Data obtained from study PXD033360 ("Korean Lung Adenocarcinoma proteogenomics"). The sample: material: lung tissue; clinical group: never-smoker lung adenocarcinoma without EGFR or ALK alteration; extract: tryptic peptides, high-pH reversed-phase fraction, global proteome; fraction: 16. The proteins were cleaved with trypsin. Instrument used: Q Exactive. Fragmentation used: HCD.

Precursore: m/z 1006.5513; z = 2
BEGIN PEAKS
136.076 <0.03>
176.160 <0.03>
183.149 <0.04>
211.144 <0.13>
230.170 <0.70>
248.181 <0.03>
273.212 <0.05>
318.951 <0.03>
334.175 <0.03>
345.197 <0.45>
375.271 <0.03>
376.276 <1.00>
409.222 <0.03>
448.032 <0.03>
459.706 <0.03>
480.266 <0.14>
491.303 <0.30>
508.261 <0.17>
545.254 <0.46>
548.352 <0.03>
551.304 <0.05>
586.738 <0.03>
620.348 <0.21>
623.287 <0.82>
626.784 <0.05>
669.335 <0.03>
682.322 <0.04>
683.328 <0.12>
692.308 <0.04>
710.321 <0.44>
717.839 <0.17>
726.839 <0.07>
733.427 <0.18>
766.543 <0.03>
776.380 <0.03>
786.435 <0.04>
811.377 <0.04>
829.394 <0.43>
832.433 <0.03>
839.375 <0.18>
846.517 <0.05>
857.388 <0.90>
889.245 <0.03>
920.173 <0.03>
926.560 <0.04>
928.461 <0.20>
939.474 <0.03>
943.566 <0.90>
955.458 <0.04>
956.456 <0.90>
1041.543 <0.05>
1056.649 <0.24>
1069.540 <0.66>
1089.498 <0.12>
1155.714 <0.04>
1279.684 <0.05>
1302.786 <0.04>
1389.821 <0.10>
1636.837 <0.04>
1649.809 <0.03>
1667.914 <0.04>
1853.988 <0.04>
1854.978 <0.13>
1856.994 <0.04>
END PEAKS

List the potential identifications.
(tmt)-DYDSFVLPLLEDK(tmt) (99%)

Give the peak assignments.
ion	m/z
y1 +K(tmt)	376.276
y2 +D	491.303
y3 +E	620.348
y4 +L	733.427
y5 +L	846.517
y6 +P	943.566
y7 +L	1056.649
y8 +V	1155.714
y9 +F	1302.786
y10 +S	1389.821
y12 +YD	1667.914
b1 +(tmt)-D	345.197
b2 +Y	508.261
b3 +D	623.287
b4 +S	710.321
b5 +F	857.388
b6 +V	956.456
b7 +L	1069.540
b9 +PL	1279.684
b12 +LED	1636.837
b4-H2O	692.308
b5-H2O	839.375
a2	480.266
a4	682.322
a5	829.394
a6	928.461
a7	1041.543
internal-LP-CO	183.149
internal-LP	211.144
internal-SFV	334.175
imm. Y	136.076
intact tag	230.170

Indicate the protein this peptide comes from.
Twinfilin-1 (TWF1, Q12792), residues 52 to 64.

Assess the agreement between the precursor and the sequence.
Theory gives m/z 1006.5533; the error is then -1.9 ppm.

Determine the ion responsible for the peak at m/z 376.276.
That peak, m/z 376.276, is y1: the last residue (K), charge 1+.

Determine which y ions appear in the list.
y1, y2, y3, y4, y5, y6, y7, y8, y9, y10 and y12.